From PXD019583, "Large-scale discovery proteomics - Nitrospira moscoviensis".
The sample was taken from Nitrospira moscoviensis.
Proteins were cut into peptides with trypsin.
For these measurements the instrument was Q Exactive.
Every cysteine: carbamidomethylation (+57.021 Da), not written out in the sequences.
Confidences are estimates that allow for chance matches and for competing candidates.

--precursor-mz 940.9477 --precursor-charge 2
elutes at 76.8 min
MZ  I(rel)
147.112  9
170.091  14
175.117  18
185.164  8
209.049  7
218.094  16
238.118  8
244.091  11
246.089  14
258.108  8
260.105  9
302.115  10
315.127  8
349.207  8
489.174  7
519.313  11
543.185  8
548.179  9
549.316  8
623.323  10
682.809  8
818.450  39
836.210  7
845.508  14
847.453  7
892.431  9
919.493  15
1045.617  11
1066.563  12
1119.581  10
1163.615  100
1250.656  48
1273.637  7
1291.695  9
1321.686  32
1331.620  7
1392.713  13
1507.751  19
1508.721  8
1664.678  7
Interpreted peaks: 175.117 y1, 549.316 y5, 818.450 y8, 919.493 y9, 1066.563 y10, 1163.615 y11, 1250.656 y12, 1321.686 y13, 1392.713 y14, 1507.751 y15, 246.089 b2, 489.174 b4, 543.185 b5-NH3, 218.094 a2, 244.091 internal QD, 258.108 internal DAA, 260.105 internal MQ, 315.127 internal QDA
Match: NMQDAASPFTPTAGFGIR (firm)
Mods: none | Calculated mass: 1879.8887 Da | Precursor mass error: -4.2 ppm | Share of listed intensity explained: 65% | Bond coverage: 11 of 17 | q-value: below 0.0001 | Protein: PorV/PorQ family protein (NITMOv2_2288, A0A0K2GCV8) | Location: 322-339 | Measured neutral mass: 1879.881 Da | Residues whose order the peaks leave open: N1-M2, P11-A13, G14-I17